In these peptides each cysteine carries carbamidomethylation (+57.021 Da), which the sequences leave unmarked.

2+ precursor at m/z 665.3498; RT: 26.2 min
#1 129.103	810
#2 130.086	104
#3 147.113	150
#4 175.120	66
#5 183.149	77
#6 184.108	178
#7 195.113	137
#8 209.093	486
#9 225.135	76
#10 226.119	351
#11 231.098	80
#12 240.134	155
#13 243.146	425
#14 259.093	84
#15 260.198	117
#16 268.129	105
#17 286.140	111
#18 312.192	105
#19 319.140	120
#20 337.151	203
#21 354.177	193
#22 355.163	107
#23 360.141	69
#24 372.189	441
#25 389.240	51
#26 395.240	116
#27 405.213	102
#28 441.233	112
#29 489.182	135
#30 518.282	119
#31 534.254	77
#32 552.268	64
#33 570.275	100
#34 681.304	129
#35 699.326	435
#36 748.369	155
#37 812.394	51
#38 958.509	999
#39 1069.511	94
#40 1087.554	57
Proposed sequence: NKEPLTEEEIK - 99%
Mods: none | Calculated monoisotopic mass: 1328.6824 Da | Precursor mass error: +2.0 ppm | Bond coverage: 7 of 10 | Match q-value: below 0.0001 | Residues whose order the peaks leave open: N1-K2, P4-L5, T6-E7
Annotated peaks:
mz,ion
129.103,y1-H2O
130.086,y1-NH3
147.113,y1
225.135,b2-H2O
226.119,b2-NH3
231.098,internal-TE
243.146,b2
259.093,internal-EE
260.198,y2
312.192,internal-PLT
354.177,b3-H2O
355.163,b3-NH3
360.141,internal-TEE
372.189,b3
389.240,y3
441.233,internal-EPLT
489.182,internal-TEEE
518.282,y4
570.275,internal-PLTEE
699.326,internal-PLTEEE
748.369,y6
958.509,y8
1087.554,y9

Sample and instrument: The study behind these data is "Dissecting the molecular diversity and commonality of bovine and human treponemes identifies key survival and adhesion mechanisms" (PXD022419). Protein cleavage by trypsin. The mass spectrometer used for acquisition was Q Exactive.